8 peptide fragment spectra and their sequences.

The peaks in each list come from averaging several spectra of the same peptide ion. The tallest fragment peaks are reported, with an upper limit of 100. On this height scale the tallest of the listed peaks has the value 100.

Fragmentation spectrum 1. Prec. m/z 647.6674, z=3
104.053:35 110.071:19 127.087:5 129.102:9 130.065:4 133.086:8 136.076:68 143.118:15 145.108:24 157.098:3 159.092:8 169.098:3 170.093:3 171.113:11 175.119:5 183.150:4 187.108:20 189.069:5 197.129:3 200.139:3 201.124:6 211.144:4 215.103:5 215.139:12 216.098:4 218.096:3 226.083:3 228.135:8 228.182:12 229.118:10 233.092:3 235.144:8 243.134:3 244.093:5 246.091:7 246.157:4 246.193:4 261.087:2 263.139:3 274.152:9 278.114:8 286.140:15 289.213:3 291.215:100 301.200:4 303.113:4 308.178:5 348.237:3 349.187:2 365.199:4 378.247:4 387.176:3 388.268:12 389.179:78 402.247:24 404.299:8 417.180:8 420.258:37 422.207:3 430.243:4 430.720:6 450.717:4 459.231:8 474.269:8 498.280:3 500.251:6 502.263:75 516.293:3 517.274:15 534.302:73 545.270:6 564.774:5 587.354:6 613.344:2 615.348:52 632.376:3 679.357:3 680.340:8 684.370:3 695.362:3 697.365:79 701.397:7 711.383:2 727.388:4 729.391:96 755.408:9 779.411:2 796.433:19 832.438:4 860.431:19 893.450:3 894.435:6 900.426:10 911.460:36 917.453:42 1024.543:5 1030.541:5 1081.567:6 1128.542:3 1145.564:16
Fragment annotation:
- M immonium, 104.05
- Y immonium, 136.08
- int(GI-CO), 143.12
- tag ion, 145.11
- int(GI), 171.11
- int(DV-CO), 187.11
- int(MG), 189.07
- int(LN-CO), 200.14
- int(DI-CO), 201.12
- int(DV), 215.10
- int(NE-CO), 216.10
- int(NM-CO), 218.10
- int(NE-H2O), 226.08
- int(LN), 228.14
- int(DI), 229.12
- int(VY-CO), 235.14
- int(NE), 244.09
- int(NM), 246.09
- a1, 246.16
- int(VY), 263.14
- b1, 274.15
- int(YN), 278.11
- int(GID), 286.14
- y1, 291.22
- int(NMG), 303.11
- y4++, 349.19
- b2, 389.18
- y2-H2O, 402.25
- int(MGID), 417.18
- y2, 420.26
- a3, 474.27
- b3, 502.26
- y3-H2O, 516.29
- y3-NH3, 517.27
- y3, 534.30
- a4, 587.35
- b4, 615.35
- y4-H2O, 679.36
- y4-NH3, 680.34
- y4, 697.37
- a5, 701.40
- b5-H2O, 711.38
- b5, 729.39
- y5-NH3, 779.41
- y5, 796.43
- a6, 832.44
- b6, 860.43
- y6-H2O, 893.45
- y6-NH3, 894.44
- b7-NH3, 900.43
- y6, 911.46
- b7, 917.45
- y7, 1024.54
- b8, 1030.54
- y8, 1081.57
- b9-NH3, 1128.54
- b9, 1145.56
Match: [iTRAQ4plex]-EDILNMGIDVYNEK[iTRAQ4plex]
ID confidence: near certain
PTMs: an iTRAQ 4-plex tag on the N-terminus and an iTRAQ 4-plex tag on K14
Explained intensity: 83%

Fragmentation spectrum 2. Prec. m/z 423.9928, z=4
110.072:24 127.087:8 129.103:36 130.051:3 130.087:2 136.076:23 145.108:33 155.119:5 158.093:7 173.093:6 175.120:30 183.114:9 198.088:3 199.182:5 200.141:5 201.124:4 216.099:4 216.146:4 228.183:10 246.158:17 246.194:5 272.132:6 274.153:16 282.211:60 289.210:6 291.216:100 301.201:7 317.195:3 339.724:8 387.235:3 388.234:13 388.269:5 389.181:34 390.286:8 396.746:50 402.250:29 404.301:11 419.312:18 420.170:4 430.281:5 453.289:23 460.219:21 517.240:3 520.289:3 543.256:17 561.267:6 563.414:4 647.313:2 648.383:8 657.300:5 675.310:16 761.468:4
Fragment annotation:
- tag ion, 145.11
- int(AT), 173.09
- int(TN-H2O), 198.09
- int(TN), 216.10
- a1, 246.16
- b1, 274.15
- y2++, 282.21
- y1, 291.22
- y3++, 339.72
- y4-NH3++, 388.23
- b2, 389.18
- y4++, 396.75
- y5++, 453.29
- b3, 460.22
- b4-H2O, 543.26
- b4, 561.27
- y2, 563.41
- a5, 647.31
- b5-H2O, 657.30
- b5, 675.31
Match: [iTRAQ4plex]-EDATNLLNDK[iTRAQ4plex]K[iTRAQ4plex]
ID confidence: near certain
PTMs: an iTRAQ 4-plex tag on the N-terminus, an iTRAQ 4-plex tag on K10 and an iTRAQ 4-plex tag on K11
Explained intensity: 59%

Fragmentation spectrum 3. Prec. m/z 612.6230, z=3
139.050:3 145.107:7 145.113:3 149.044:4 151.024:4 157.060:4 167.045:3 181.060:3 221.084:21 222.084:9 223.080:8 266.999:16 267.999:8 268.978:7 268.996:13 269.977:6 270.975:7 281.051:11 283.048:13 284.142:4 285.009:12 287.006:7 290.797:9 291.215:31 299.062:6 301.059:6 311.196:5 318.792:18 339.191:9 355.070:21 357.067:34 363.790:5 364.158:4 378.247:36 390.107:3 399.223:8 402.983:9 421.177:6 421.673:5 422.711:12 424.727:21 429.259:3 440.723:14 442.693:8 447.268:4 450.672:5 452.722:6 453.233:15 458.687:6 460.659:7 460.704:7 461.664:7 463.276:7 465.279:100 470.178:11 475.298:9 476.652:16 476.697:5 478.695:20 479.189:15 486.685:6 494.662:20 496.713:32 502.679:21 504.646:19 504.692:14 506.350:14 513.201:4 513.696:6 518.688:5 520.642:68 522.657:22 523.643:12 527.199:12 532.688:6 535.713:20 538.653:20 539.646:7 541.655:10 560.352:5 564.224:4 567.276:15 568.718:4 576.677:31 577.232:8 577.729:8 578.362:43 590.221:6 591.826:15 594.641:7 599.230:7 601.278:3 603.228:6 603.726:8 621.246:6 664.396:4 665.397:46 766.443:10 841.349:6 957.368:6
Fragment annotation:
- tag ion, 145.11
- b4++, 284.14
- y1, 291.22
- a2, 311.20
- b2, 339.19
- b5++, 364.16
- y2, 378.25
- int(C[Carbamidomethyl]ND), 390.11
- b6++, 421.18
- b6++ iso1, 421.67
- y3-H2O, 447.27
- b3, 453.23
- y3, 465.28
- b7-NH3++, 470.18
- b7++, 478.70
- b7++ iso1, 479.19
- b8-NH3++, 527.20
- b8++, 535.71
- y4-H2O, 560.35
- b4, 567.28
- b9-H2O++, 577.23
- b9-NH3++, 577.73
- y4, 578.36
- b10-NH3++, 621.25
- y5, 665.40
- y6, 766.44
- b6, 841.35
Match: [iTRAQ4plex]-GHNNC[Carbamidomethyl]NDNTSLSSK[iTRAQ4plex]
ID confidence: near certain
PTMs: an iTRAQ 4-plex tag on the N-terminus, carbamidomethylation on C5 and an iTRAQ 4-plex tag on K14
Explained intensity: 36%

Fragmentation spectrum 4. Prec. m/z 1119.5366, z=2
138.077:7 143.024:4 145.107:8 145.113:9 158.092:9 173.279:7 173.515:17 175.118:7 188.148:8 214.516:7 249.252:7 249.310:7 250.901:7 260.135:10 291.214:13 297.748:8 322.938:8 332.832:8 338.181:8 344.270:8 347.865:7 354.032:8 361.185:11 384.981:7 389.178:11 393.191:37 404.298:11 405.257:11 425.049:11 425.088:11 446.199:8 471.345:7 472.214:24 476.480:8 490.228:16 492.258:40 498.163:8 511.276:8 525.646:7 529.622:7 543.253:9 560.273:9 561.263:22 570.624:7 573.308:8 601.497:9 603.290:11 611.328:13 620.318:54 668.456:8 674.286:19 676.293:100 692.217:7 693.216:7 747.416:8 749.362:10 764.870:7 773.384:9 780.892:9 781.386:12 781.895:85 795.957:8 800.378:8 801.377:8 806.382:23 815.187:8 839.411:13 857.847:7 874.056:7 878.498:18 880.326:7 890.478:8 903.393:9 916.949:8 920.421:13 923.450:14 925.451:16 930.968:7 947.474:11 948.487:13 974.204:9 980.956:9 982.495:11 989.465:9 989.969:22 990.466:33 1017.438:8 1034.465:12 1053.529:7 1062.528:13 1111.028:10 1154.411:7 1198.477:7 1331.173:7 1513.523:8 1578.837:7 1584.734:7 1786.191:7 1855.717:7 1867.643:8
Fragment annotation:
- tag ion, 145.11
- y1-NH3, 158.09
- y1, 175.12
- b1, 260.14
- a2, 361.19
- b2, 389.18
- y3, 393.19
- int(QVMS), 446.20
- b3-H2O, 472.21
- b3, 490.23
- y4, 492.26
- b4-H2O, 543.25
- b4, 561.26
- int(ADK[iTRAQ4plex]N), 573.31
- y5-NH3, 603.29
- y5, 620.32
- b5, 676.29
- y6, 749.36
- y13-NH3++, 773.38
- y13++, 781.90
- y7, 806.38
- y14++, 839.41
- y8-NH3, 903.39
- y8, 920.42
- b15++, 923.45
- y16++, 925.45
- b6, 948.49
- y17-H2O++, 980.96
- y17++, 989.97
- y17++ iso1, 990.47
- y9-NH3, 1017.44
- y9, 1034.47
- b7, 1062.53
- p-NH3++, 1111.03
Match: [iTRAQ4plex]-DETADK[iTRAQ4plex]NAANNGEQVMSR
ID confidence: near certain
PTMs: an iTRAQ 4-plex tag on the N-terminus and an iTRAQ 4-plex tag on K6
Explained intensity: 55%

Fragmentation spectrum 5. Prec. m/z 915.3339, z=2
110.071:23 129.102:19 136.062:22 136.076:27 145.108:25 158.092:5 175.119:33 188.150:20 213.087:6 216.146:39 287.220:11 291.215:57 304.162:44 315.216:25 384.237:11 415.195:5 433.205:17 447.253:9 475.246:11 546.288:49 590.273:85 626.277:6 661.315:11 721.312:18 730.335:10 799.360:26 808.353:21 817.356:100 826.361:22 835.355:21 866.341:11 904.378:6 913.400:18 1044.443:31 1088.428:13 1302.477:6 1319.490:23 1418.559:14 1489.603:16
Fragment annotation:
- tag ion, 145.11
- y1-NH3, 158.09
- y1, 175.12
- a1, 188.15
- b1, 216.15
- a2, 287.22
- y2, 304.16
- b2, 315.22
- y3-H2O, 415.20
- y3, 433.21
- a3, 447.25
- b3, 475.25
- y4, 546.29
- b4, 590.27
- y5, 661.32
- b5, 721.31
- y6-H3PO4, 730.34
- b6, 835.36
- p-H3PO4++, 866.34
- b7-H3PO4, 904.38
Match: [iTRAQ4plex]-AVC[Carbamidomethyl]DMNS[Phospho]S[Phospho]DIEER
ID confidence: near certain
PTMs: an iTRAQ 4-plex tag on the N-terminus, carbamidomethylation on C3, phosphorylation on S7 and phosphorylation on S8
Explained intensity: 50%

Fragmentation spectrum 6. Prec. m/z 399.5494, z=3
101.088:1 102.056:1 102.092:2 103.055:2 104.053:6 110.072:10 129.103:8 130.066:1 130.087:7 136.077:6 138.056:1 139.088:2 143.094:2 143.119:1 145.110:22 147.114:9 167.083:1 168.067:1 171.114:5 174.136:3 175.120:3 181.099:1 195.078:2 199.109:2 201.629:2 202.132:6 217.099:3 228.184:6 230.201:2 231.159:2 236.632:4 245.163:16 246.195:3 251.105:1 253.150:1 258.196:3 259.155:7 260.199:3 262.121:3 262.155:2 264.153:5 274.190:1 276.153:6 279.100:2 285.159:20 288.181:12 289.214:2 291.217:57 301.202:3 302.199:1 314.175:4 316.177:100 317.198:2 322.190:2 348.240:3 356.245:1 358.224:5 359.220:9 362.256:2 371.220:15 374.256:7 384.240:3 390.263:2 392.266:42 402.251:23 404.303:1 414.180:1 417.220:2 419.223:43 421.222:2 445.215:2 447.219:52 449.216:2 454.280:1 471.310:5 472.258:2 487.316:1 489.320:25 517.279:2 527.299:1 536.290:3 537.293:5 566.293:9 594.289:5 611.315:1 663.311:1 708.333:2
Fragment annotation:
- M immonium, 104.05
- tag ion, 145.11
- int(PT-CO), 171.11
- a1, 174.14
- int(PT-H2O), 181.10
- int(PT), 199.11
- b1, 202.13
- a2, 231.16
- y3++, 245.16
- b2, 259.16
- int(FN), 262.12
- y1-NH3, 274.19
- a3, 288.18
- y1, 291.22
- b3, 316.18
- y2-H2O, 374.26
- y2, 392.27
- a4, 419.22
- b4, 447.22
- y3-H2O, 471.31
- y3, 489.32
- a5, 566.29
- b5, 594.29
- b6, 708.33
Match: [iTRAQ4plex]-GGGMFNPTK[iTRAQ4plex]
ID confidence: near certain
PTMs: an iTRAQ 4-plex tag on the N-terminus and an iTRAQ 4-plex tag on K9
Explained intensity: 66%

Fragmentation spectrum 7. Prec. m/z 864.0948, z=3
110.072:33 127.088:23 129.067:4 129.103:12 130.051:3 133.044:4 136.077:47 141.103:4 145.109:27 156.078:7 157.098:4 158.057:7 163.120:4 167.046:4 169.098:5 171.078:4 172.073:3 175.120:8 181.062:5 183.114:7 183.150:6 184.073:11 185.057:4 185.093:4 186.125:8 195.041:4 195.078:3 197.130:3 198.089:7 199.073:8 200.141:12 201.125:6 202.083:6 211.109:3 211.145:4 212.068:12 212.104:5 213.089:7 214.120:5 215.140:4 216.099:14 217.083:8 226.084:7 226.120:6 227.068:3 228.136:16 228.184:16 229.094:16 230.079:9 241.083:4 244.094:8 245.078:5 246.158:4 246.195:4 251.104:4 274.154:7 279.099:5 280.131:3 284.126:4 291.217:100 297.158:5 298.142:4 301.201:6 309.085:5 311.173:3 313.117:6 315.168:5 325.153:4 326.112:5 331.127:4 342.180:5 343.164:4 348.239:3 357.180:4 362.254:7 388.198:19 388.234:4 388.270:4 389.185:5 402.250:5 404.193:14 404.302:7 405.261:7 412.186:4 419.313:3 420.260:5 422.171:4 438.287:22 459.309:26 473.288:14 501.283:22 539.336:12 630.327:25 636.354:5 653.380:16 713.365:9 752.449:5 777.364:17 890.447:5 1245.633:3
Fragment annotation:
- Y immonium, 136.08
- tag ion, 145.11
- a1, 246.16
- b1, 274.15
- y1, 291.22
- int(TNV-H2O), 297.16
- int(DTN-H2O), 313.12
- int(TNV), 315.17
- int(DTN), 331.13
- int(LNN), 342.18
- int(NIE), 357.18
- b2, 388.20
- y2, 438.29
- a3, 473.29
- b3, 501.28
- y3, 539.34
- b4, 630.33
- y4-NH3, 636.35
- y4, 653.38
- b5-CH4SO, 713.37
- y5, 752.45
- b5, 777.36
- b6, 890.45
- y9, 1245.63
Match: [iTRAQ4plex]-ENIEM[Oxidation]LNNNLYDTNVNTFK[iTRAQ4plex]
ID confidence: near certain
PTMs: an iTRAQ 4-plex tag on the N-terminus, oxidation on M5 and an iTRAQ 4-plex tag on K19
Explained intensity: 42%

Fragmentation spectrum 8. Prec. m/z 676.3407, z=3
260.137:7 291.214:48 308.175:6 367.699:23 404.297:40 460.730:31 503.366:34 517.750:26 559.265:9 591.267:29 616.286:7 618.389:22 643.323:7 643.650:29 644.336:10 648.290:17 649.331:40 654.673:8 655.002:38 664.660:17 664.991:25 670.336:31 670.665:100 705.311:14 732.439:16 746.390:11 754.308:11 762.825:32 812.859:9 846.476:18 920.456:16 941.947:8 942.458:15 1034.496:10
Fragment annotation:
- b1, 260.14
- y1, 291.21
- b4++, 367.70
- y2, 404.30
- b6++, 460.73
- y3, 503.37
- b7++, 517.75
- b8++, 591.27
- y4, 618.39
- b9++, 648.29
- p-CH4SO+++, 655.00
- p-H2O+++, 670.34
- p-NH3+++, 670.67
- b10++, 705.31
- y5, 732.44
- b11-NH3++, 754.31
- b11++, 762.83
- y6, 846.48
- b6, 920.46
- b7, 1034.50
Match: [iTRAQ4plex]-DK[iTRAQ4plex]SDADNM[Oxidation]NNDVIK[iTRAQ4plex]
ID confidence: near certain
PTMs: an iTRAQ 4-plex tag on the N-terminus, an iTRAQ 4-plex tag on K2, oxidation on M8 and an iTRAQ 4-plex tag on K14
Explained intensity: 74%

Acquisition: The biological material was derived from Plasmodium falciparum. Fragmentation technique: HCD.